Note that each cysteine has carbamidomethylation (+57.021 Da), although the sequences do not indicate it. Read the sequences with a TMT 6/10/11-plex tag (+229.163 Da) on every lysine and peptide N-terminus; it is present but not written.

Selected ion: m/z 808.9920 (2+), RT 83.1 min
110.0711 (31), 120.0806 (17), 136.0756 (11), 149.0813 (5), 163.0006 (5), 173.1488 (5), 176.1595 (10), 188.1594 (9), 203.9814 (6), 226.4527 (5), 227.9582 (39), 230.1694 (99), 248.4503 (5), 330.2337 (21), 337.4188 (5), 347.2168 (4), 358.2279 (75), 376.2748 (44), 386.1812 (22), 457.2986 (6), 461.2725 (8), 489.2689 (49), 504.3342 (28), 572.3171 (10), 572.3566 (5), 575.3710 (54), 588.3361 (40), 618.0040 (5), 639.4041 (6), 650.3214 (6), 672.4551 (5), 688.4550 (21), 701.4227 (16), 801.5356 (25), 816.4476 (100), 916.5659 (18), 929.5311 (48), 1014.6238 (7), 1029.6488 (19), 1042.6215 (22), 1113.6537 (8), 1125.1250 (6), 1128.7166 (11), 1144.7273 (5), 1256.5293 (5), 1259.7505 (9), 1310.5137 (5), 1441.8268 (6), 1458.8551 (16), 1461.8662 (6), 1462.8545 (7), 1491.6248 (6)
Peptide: QMVLDLIAQK
P(correct): 99%
Modified residues: only the fixed ones
Mass error: -2.6 ppm
Bond coverage: 9 of 9
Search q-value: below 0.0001
From protein: EG:EG0003.2 protein (Fbgn0014870;psi protein) (Psi, O96828)
Organism: Drosophila melanogaster
Residues whose order the peaks leave open: none
Fragment annotation:
230.17 cleaved tag
330.23 a1
358.23 b1
376.27 y1
461.27 a2
489.27 b2
504.33 y2
575.37 y3
588.34 b3
688.46 y4
701.42 b4
801.54 y5
816.45 b5
916.57 y6
929.53 b6
1014.62 a7
1029.65 y7
1042.62 b7
1113.65 b8
1128.72 y8
1259.75 y9

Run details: The sample comes from Drosophila melanogaster. Proteolytic enzyme: trypsin. Data were collected with HCD fragmentation on Orbitrap Fusion.